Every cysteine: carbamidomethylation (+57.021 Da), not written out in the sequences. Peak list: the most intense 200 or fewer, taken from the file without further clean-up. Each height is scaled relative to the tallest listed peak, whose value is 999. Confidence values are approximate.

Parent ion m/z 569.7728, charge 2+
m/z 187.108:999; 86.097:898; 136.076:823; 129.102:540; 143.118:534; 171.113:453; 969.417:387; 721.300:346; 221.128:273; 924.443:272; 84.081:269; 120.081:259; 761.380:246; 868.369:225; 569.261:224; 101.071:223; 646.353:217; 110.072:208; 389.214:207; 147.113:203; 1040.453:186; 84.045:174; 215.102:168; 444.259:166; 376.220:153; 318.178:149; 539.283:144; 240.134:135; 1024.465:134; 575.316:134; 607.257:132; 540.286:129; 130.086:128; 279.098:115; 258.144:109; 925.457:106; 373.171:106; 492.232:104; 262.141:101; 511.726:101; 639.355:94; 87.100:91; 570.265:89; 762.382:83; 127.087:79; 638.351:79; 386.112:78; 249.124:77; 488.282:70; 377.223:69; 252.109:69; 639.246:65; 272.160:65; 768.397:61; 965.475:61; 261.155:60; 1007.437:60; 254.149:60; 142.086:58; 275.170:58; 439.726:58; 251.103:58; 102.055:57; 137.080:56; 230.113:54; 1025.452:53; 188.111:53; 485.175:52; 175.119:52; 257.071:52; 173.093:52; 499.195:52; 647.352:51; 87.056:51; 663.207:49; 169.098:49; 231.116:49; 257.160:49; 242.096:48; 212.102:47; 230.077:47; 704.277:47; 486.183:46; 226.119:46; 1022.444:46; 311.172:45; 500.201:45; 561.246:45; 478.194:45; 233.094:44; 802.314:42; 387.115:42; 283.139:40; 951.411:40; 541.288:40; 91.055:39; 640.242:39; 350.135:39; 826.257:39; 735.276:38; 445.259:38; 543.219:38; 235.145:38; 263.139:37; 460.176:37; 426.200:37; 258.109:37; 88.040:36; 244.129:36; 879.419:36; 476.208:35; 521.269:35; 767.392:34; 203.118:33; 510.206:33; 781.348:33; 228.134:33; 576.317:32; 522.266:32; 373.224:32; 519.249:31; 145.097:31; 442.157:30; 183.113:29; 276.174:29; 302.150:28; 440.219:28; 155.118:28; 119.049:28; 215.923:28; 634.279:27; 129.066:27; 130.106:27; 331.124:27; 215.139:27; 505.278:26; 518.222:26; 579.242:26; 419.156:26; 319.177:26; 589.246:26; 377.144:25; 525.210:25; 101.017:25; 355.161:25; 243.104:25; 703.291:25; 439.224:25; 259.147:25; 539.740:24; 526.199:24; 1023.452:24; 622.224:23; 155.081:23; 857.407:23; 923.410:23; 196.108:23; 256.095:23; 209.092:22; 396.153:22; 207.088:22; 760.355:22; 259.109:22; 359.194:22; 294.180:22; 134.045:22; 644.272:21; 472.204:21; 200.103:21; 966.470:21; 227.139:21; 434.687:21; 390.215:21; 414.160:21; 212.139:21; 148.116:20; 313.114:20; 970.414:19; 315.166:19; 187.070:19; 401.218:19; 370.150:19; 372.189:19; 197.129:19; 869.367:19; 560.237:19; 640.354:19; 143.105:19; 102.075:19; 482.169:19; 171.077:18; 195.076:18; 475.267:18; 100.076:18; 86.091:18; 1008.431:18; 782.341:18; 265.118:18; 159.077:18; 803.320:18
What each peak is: y1 +K (147.113); y2 +N (261.155); y3 +G (318.178); y4 +A (389.214); y5 +V (488.282); y6 +S (575.316); y7 +A (646.353); y8 +D (761.380); y9 +Y (924.443); b2 +DV (215.102); y1-H2O (129.102); y1-NH3 (130.086); y2-NH3 (244.129); y4-NH3 (372.189); y7-NH3++ (315.166); a1 (88.040); a2 (187.108); int VAG (228.134); int ASV-H2O (240.134); int ASV (258.144); int YDA (350.135); int DASV (373.171); imm. K-NH3 (84.081); imm. N (87.056); imm. Y (136.076); y1-H2O M+1 (130.106); imm. Y M+1 (137.080); y1 M+1 (148.116); a2 M+1 (188.111); int ASV M+1 (259.147); y4 M+1 (390.215); y6 M+1 (576.317); y7 M+1 (647.352); y8 M+1 (762.382)
Peptide candidates:
  DVYDASVAGNK	0.99
Formula: C48H75N13O19; Precursor error: +0.7 ppm; Intensity explained: 33%; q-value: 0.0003; From protein: Acetate kinase (ackA, D8DU70); Protein positions: 286-296; Taxon: Segatella baroniae

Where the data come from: Taxonomy: Segatella baroniae B14. Sample details: strain: B14; material: cells; medium: M2-B. The proteins were cleaved with trypsin. Recorded with HCD fragmentation (instrument: Q Exactive HF).